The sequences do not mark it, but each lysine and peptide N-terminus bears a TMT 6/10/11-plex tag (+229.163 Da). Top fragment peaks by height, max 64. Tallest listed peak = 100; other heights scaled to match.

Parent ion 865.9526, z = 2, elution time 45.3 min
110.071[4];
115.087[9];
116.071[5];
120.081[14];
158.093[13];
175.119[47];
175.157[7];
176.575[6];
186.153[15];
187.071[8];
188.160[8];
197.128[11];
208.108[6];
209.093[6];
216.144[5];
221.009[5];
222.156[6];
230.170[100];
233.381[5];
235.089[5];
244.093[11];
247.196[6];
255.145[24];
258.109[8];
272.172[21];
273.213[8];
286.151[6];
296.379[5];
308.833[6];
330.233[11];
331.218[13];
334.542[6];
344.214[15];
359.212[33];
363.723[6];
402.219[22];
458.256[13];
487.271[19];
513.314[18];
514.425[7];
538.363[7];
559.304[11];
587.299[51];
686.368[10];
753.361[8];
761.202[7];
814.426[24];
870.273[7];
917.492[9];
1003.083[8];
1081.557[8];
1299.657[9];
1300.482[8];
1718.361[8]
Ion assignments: 120.081: imm F, 158.093: y1-NH3, 175.119: y1, 230.170: intact tag, 255.145: y2-NH3, 258.109: internal-AGE, 272.172: y2, 344.214: b1, 458.256: b2, 513.314: y4, 559.304: a3, 587.299: b3, 686.368: b4, 814.426: b5, 917.492: y8
Peptide candidates:
- NNEVQFAGEIQPR (confidence 99%)
Monoisotopic mass: 1729.8950 Da | Mass error: -2.5 ppm | Cleavages seen: 8 of 12 | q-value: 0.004 | Residues the ladder does not order: F6-E9, I10-Q11

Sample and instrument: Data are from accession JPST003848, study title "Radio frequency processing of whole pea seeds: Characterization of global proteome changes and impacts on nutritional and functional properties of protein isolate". The sample under study is from Lathyrus oleraceus subsp. oleraceus. Peptides were generated by digestion with trypsin. Instrument and fragmentation method: Q Exactive, HCD.